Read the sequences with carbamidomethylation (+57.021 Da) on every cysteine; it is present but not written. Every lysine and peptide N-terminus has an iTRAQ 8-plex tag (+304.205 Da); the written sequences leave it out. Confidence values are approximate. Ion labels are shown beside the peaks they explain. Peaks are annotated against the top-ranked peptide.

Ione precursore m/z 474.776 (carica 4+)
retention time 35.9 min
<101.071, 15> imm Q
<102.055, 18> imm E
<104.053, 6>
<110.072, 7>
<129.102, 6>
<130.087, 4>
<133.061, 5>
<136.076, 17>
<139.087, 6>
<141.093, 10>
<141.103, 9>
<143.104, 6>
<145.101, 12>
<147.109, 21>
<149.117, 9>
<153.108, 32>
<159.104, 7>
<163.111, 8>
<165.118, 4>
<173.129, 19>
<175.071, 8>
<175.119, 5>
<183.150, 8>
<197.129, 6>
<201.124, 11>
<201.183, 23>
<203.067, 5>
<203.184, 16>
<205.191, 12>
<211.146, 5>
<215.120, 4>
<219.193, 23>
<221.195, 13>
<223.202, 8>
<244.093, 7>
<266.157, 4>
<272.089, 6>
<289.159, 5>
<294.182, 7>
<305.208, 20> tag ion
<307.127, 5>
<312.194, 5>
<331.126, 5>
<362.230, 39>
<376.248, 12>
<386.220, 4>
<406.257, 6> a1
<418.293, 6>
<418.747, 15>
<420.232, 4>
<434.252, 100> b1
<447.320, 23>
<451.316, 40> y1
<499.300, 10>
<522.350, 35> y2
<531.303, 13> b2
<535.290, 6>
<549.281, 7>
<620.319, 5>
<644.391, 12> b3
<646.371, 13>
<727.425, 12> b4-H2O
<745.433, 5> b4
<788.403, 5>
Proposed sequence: EPITVSSDQIAK [99%]
Mods: only the fixed ones; Bond coverage: 6 of 11; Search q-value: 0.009; Protein: Carbonic anhydrase (CA3, A0A452ECP7); Measured neutral mass: 1895.075 Da

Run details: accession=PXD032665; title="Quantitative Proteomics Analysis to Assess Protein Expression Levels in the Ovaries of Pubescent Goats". Organism of origin: Capra hircus. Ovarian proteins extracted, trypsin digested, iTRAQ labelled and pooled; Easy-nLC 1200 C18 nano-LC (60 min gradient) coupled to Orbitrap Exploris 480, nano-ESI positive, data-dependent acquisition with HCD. Recorded for this sample: strain: Anhui white goat; material: ovary; itraq mix: prepubertal and pubertal ovaries. Proteins were digested with trypsin.